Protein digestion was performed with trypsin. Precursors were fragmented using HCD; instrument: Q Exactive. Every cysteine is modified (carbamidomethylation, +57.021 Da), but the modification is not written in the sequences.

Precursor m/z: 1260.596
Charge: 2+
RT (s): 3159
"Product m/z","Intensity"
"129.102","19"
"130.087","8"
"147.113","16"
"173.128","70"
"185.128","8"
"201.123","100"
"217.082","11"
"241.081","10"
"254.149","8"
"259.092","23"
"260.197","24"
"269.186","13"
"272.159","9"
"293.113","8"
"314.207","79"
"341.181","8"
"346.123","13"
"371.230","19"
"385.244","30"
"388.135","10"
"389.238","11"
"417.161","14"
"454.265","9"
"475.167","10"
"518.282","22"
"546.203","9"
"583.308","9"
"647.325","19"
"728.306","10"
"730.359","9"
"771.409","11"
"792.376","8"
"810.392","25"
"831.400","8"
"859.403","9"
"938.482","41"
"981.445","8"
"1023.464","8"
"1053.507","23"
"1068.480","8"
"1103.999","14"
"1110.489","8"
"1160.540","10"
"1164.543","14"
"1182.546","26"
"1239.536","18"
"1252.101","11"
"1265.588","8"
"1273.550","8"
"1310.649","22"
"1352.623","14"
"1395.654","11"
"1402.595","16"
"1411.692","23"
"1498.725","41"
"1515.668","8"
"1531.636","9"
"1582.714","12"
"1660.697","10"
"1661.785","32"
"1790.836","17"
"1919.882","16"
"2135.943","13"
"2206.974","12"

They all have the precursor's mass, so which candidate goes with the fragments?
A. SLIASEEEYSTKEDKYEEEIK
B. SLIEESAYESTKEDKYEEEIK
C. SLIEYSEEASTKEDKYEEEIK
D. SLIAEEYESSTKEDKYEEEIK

Answer: A, SLIASEEEYSTKEDKYEEEIK.

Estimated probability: 99%
Annotated peaks:
- y1+, 147.11
- y2+, 260.20
- y3+, 389.24
- y4+, 518.28
- y5+, 647.33
- y6+, 810.39
- y7+, 938.48
- y8+, 1053.51
- y9+, 1182.55
- y10+, 1310.65
- y11+, 1411.69
- y12+, 1498.73
- y13+, 1661.79
- y13++, 831.40
- y14+, 1790.84
- y15+, 1919.88
- y17+, 2135.94
- y17++, 1068.48
- y18+, 2206.97
- y18++, 1104.00
- y19++, 1160.54
- b2+, 201.12
- b3+, 314.21
- b4+, 385.24
- b7+, 730.36
- b8+, 859.40
- b14+, 1582.71
- y1-H2O+, 129.10
- y1-NH3+, 130.09
- y3-H2O+, 371.23
- y6-H2O+, 792.38
- y9-H2O+, 1164.54
- b5-H2O+, 454.27
- b6-H2O+, 583.31
- a2+, 173.13
- int IA, 185.13
- int SE, 217.08
- int EE-H2O, 241.08
- int IAS-H2O, 254.15
- int EE, 259.09
- int IAS, 272.16
- int EY, 293.11
- int SEE, 346.12
- int EEE, 388.14
- int ASEE, 417.16
- int SEEE, 475.17